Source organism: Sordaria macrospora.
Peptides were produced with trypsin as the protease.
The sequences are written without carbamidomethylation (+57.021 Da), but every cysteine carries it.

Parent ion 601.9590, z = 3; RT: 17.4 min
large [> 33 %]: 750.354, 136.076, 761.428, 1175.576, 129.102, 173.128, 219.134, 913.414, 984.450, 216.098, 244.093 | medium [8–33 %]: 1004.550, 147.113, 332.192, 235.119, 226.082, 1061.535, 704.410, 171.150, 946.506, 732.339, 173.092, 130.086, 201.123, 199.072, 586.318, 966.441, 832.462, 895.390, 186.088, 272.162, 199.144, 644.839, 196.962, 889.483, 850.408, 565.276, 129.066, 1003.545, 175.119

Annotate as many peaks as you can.
y7: 761.428
y11: 1175.576
y1-H2O: 129.102
a2: 216.098
b2: 244.093
y1: 147.113
y3: 332.192
b2-H2O: 226.082
y10: 1061.535
y6: 704.410
y9: 946.506
y1-NH3: 130.086
y8: 832.462
int GTL: 272.162
y12++: 644.839

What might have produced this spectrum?
- NENGTLNDNAGPFKGQK, probability 99%

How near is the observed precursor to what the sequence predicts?
The m/z should be 601.9589 in theory, so the error is +0.2 ppm.

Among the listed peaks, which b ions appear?
b2.

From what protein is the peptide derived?
Valine--tRNA ligase, mitochondrial (SMACR_05409, A0A8S8ZMW2), residues 442 to 458.

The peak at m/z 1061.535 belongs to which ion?
Assignment for m/z 1061.535: y10, i.e. the last 10 residues (DNAGPFKGQK), charge 1+.